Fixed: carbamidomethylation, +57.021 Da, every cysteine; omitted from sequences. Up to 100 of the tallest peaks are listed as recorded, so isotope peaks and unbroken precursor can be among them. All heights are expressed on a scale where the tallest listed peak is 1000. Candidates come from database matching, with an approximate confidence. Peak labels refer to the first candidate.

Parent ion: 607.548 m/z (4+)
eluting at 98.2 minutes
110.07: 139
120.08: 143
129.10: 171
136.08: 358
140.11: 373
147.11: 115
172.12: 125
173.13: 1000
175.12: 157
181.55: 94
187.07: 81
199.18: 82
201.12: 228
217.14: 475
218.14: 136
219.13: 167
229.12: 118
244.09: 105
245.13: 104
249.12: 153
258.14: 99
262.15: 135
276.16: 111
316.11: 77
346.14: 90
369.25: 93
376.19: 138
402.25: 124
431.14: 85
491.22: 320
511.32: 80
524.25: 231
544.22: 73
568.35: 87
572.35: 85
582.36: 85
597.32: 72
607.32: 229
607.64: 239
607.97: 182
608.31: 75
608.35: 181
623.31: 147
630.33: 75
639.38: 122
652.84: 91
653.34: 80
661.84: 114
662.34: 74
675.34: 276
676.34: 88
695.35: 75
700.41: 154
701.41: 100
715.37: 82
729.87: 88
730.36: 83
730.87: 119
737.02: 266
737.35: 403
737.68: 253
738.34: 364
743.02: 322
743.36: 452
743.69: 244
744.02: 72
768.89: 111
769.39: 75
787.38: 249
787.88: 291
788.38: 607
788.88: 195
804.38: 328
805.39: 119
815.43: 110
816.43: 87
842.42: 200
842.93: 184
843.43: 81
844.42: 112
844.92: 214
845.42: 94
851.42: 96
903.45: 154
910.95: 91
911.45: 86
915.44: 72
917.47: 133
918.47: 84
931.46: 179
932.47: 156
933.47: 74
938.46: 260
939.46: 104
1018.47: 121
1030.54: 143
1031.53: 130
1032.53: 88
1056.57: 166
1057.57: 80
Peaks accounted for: 175.12 = y1 +R, 402.25 = y3 +NI, 572.35 = y5 +GI, 700.41 = y6 +Q, 815.43 = y7 +D, 1056.57 = y9 +GK[+56.0262], 597.32 = y10^2 +H, 661.84 = y11^2 +E, 768.89 = y13^2 +VD, 842.42 = y14^2 +F, 910.95 = y15^2 +H, 743.02 = y18^3 +ENY, 201.12 = b2 +SL, 652.84 = y11-18^2, 173.13 = a2, 110.07 = imm. H, 120.08 = imm. F, 136.08 = imm. Y, 653.34 = y11-18^2 isotope, 701.41 = y6 isotope, 743.36 = y18^3 isotope, 743.69 = y18^3 2nd isotope, 744.02 = y18^3 3rd isotope, 769.39 = y13^2 isotope, 842.93 = y14^2 isotope, 843.43 = y14^2 2nd isotope, 911.45 = y15^2 isotope, 1057.57 = y9 isotope
Peptide candidates:
* SLENYHFVDEHGK[+56.0262]DQGINIR (0.90)
Mods: propionylation on K13; Formula: C106H159N31O35; Intensity explained: 31%; Bonds covered: 12 of 19; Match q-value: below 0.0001

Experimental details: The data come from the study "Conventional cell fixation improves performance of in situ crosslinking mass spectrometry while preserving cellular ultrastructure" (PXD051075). Species listed for the study: Escherichia coli and Homo sapiens. Experimental condition: strain: A549; material: cells; treatment: 4% formaldehyde fixation; dose: 1 mM labeling reagent; time: 30 min labeling; medium: Ham's F-12K with 10% FBS. The protease used was trypsin. Instrument and fragmentation method: Orbitrap Eclipse, HCD.